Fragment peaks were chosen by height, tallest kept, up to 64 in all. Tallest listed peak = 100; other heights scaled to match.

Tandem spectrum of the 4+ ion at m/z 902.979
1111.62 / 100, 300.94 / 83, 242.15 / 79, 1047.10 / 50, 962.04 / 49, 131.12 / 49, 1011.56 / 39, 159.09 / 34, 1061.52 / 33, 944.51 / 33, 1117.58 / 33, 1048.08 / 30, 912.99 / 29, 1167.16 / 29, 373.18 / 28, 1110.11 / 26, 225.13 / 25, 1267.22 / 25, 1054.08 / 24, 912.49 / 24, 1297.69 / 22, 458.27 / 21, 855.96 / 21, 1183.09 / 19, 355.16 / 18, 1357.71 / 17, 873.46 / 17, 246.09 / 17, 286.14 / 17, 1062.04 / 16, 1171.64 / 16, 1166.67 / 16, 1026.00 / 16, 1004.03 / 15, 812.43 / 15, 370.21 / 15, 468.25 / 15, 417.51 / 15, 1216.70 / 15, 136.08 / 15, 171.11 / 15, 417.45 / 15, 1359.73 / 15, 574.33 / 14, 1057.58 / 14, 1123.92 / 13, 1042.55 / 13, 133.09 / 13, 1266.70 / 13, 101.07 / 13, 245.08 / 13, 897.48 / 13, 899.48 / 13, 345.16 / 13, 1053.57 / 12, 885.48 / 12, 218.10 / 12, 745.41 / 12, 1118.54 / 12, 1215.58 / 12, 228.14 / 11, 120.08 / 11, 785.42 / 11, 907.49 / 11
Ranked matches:
1) LQQDYDENATVLLVTHGQLIWNLAQQYGHLK (highly likely, 90%)
Modified residues: none; Chemical formula: C163H250N44O49; Backbone bonds with an ion: 14 of 30; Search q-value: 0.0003; Stretches of unproven order: L1-Q2, D4-A9, T10-V11, T15-I20, Q26-G28, H29-K31
Peak annotations:
1111.62 / 100 "n/a", 300.94 / 83 "n/a", 242.15 / 79 "b2", 1047.10 / 50 "n/a", 962.04 / 49 "n/a", 131.12 / 49 "n/a", 1011.56 / 39 "n/a", 159.09 / 34 "W immonium", 1061.52 / 33 "b19-NH3 2+", 944.51 / 33 "y8", 1117.58 / 33 "b20-H2O 2+", 1048.08 / 30 "n/a", 912.99 / 29 "n/a", 1167.16 / 29 "n/a", 373.18 / 28 "n/a", 1110.11 / 26 "y19 2+", 225.13 / 25 "b2-NH3", 1267.22 / 25 "n/a", 1054.08 / 24 "y18 2+ isotope", 912.49 / 24 "n/a", 1297.69 / 22 "n/a", 458.27 / 21 "n/a", 855.96 / 21 "n/a", 1183.09 / 19 "n/a", 355.16 / 18 "n/a", 1357.71 / 17 "y11", 873.46 / 17 "y7", 246.09 / 17 "n/a", 286.14 / 17 "n/a", 1062.04 / 16 "n/a", 1171.64 / 16 "y10", 1166.67 / 16 "y20 2+", 1026.00 / 16 "n/a", 1004.03 / 15 "y17 2+", 812.43 / 15 "n/a", 370.21 / 15 "b3", 468.25 / 15 "n/a", 417.51 / 15 "n/a", 1216.70 / 15 "n/a", 136.08 / 15 "Y immonium", 171.11 / 15 "n/a", 417.45 / 15 "n/a", 1359.73 / 15 "b24-H2O 2+", 574.33 / 14 "n/a", 1057.58 / 14 "y9", 1123.92 / 13 "n/a", 1042.55 / 13 "n/a", 133.09 / 13 "y3 3+", 1266.70 / 13 "y22 2+", 101.07 / 13 "Q immonium", 245.08 / 13 "n/a", 897.48 / 13 "n/a", 899.48 / 13 "n/a", 345.16 / 13 "n/a", 1053.57 / 12 "y18 2+", 885.48 / 12 "n/a", 218.10 / 12 "n/a", 745.41 / 12 "y6", 1118.54 / 12 "n/a", 1215.58 / 12 "n/a", 228.14 / 11 "n/a", 120.08 / 11 "n/a", 785.42 / 11 "n/a", 907.49 / 11 "n/a"

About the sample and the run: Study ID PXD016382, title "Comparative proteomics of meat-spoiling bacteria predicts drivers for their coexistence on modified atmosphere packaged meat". Sample details: material: bacterial cells; medium: meat simulation medium; time: exponential growth phase. The digesting enzyme was trypsin. The instrument in this experiment was Q Exactive HF-X; ions were fragmented by HCD.